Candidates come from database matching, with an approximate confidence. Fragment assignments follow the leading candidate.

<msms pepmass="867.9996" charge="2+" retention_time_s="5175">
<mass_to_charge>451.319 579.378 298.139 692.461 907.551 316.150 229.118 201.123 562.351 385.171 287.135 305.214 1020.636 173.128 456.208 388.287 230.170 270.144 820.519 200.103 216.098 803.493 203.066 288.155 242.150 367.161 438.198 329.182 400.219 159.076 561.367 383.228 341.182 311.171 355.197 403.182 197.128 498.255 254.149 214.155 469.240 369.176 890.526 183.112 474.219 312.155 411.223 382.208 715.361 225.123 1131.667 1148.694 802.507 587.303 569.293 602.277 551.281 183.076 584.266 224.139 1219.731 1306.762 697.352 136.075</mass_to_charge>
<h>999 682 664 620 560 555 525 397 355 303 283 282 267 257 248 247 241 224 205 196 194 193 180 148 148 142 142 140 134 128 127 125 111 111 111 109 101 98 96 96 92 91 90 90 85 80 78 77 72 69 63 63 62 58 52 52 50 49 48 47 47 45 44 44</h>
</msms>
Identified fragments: 451.319 -> y1, 579.378 -> y2, 692.461 -> y3, 820.519 -> y4, 907.551 -> y5, 1020.636 -> y6, 1148.694 -> y7, 1219.731 -> y8, 1306.762 -> y9, 229.118 -> b2, 316.150 -> b3, 587.303 -> b6, 715.361 -> b7, 561.367 -> y2-H2O, 562.351 -> y2-NH3, 802.507 -> y4-H2O, 803.493 -> y4-NH3, 890.526 -> y5-NH3, 1131.667 -> y7-NH3, 298.139 -> b3-H2O, 411.223 -> b4-H2O, 498.255 -> b5-H2O, 569.293 -> b6-H2O, 697.352 -> b7-H2O, 201.123 -> a2, 288.155 -> a3, 159.076 -> int(SA), 200.103 -> int(AQ), 203.066 -> int(DS), 214.155 -> int(QL-CO), 216.098 -> int(SQ), 242.150 -> int(QL), 287.135 -> int(SAQ), 311.171 -> int(QLS-H2O), 329.182 -> int(QLS), 400.219 -> int(LSAQ), 403.182 -> int(DSLS), 305.214 -> whole tag
Best hit: IDSLSAQLSQLQK[TMTpro]
Probability: 0.99
Next best: nothing close
Molecular formula: C69[13C]7H132N18[15N]2O25; Monoisotopic mass: 1733.9848 Da; Precursor mass error: -0.1 ppm; Explained intensity: 74%; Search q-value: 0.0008; Protein's organism: Mus musculus; Order not fixed by the main ion series: I1-D2

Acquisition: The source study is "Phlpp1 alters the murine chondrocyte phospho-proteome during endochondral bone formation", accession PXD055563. The sample was taken from Mus musculus. Proteolytic enzyme: trypsin. MS used: Orbitrap Fusion Lumos.